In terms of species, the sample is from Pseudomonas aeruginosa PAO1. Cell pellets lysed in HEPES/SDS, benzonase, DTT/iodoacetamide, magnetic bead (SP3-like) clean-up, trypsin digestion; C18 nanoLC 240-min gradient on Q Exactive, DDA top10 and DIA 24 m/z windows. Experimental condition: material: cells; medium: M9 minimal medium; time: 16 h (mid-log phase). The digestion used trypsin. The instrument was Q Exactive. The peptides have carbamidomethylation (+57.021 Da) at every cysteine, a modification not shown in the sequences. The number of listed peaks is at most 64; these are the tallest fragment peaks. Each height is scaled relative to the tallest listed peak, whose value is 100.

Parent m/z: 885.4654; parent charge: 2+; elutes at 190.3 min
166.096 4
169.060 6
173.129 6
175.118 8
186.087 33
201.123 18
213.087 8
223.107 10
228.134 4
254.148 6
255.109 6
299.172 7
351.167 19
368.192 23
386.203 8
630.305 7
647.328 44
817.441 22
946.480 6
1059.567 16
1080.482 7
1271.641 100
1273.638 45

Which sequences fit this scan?
- GQLSIPDLEGLPPMFR - 99%

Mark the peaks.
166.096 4 none
169.060 6 b2-NH3
173.129 6 internal LS-CO
175.118 8 y1
186.087 33 b2
201.123 18 internal LS
213.087 8 internal PD
223.107 10 none
228.134 4 none
254.148 6 none
255.109 6 none
299.172 7 b3
351.167 19 none
368.192 23 b4-H2O
386.203 8 b4
630.305 7 y5-NH3
647.328 44 y5
817.441 22 y7
946.480 6 y8
1059.567 16 y9
1080.482 7 none
1271.641 100 y11
1273.638 45 none

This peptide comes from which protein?
Probable periplasmic serine endoprotease DegP-like (mucD, G3XD20), residues 58 to 73.